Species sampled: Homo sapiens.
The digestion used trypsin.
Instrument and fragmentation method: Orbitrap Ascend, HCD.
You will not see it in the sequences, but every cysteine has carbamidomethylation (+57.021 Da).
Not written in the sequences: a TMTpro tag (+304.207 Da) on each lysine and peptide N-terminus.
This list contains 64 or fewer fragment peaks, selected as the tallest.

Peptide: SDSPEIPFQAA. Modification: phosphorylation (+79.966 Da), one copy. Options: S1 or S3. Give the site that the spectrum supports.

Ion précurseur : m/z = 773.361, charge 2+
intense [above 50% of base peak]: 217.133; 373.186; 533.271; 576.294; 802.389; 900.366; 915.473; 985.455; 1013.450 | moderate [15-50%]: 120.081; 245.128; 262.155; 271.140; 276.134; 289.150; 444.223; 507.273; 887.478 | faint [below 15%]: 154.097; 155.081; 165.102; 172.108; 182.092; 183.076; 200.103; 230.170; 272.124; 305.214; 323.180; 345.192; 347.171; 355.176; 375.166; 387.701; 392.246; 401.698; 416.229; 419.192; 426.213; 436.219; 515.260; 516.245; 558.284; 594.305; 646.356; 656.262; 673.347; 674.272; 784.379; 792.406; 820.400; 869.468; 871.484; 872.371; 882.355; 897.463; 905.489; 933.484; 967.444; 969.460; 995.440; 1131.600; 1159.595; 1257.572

When tested against b1 at 392.246 and b2 at 507.273, the placement at S3 holds and the placement at S1 does not. With the modification at S3, the peptide reads SDS(+79.97)PEIPFQAA.

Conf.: confident, 99%
Explained peaks: 120.081 (F immonium); 172.108 (QA-CO internal); 200.103 (QA internal); 217.133 (PF-CO internal); 245.128 (PF internal); 271.140 (y3-H2O); 272.124 (y3-NH3); 276.134 (FQ internal); 289.150 (y3); 305.214 (tag ion); 347.171 (FQA internal); 373.186 (PFQ internal); 392.246 (b1); 419.192 (y4-NH3); 436.219 (y4); 444.223 (PFQA internal); 507.273 (b2); 516.245 (y5-NH3); 533.271 (y5); 576.294 (b3-H3PO4); 646.356 (y6); 656.262 (b3-H2O); 673.347 (b4-H3PO4); 674.272 (b3); 802.389 (b5-H3PO4); 872.371 (a5); 882.355 (b5-H2O); 900.366 (b5); 915.473 (b6-H3PO4); 985.455 (a6); 995.440 (b6-H2O); 1013.450 (b6); 1159.595 (b8-H3PO4); 1257.572 (b8)